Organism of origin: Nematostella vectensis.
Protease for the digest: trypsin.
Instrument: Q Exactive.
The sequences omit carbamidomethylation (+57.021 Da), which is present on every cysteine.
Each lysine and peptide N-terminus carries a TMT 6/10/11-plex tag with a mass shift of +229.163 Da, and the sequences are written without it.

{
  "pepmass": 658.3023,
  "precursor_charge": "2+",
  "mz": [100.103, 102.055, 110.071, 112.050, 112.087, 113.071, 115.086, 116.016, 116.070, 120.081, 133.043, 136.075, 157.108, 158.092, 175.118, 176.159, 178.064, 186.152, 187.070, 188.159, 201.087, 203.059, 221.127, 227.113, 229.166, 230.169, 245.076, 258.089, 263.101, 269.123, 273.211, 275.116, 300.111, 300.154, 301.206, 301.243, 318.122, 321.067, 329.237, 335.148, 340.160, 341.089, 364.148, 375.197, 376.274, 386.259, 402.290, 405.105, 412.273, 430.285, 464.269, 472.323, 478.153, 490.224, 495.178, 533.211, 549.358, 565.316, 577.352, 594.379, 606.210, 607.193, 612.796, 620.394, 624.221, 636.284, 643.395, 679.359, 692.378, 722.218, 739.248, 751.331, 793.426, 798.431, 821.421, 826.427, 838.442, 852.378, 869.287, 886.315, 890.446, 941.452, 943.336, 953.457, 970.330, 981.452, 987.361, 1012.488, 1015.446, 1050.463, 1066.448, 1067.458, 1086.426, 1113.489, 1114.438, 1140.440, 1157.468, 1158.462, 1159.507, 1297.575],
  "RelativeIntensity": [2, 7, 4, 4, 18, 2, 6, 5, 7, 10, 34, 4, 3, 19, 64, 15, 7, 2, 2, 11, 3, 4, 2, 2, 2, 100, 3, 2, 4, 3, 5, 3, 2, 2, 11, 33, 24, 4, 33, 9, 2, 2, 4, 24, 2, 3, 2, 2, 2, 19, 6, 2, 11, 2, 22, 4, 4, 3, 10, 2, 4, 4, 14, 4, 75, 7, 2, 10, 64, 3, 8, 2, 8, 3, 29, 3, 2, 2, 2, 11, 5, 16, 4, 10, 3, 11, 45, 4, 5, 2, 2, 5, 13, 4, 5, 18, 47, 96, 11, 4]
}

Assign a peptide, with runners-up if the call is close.
VTFDECCR
Estimated probability: 0.99
Lower-ranked matches: -

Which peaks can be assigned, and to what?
{"E immonium": 102.055, "R-NH3 immonium": 112.087, "F immonium": 120.081, "C(cam) immonium": 133.043, "y1-H2O": 157.108, "y1-NH3": 158.092, "y1": 175.118, "cleaved tag": 230.169, "int(DE)": 245.076, "int(FD)": 263.101, "a1": 301.243, "y2-NH3": 318.122, "int(CC)": 321.067, "b1": 329.237, "y2": 335.148, "int(TFD)": 364.148, "a2": 402.290, "int(DEC)": 405.105, "b2-H2O": 412.273, "b2": 430.285, "y3-NH3": 478.153, "y3": 495.178, "a3": 549.358, "b3": 577.352, "y4-H2O": 606.210, "y4-NH3": 607.193, "y4": 624.221, "b4": 692.378, "y5-NH3": 722.218, "y5": 739.248, "a5": 793.426, "b5": 821.421, "y6-NH3": 869.287, "y6": 886.315, "a6": 953.457, "y7-NH3": 970.330, "b6": 981.452, "y7": 987.361}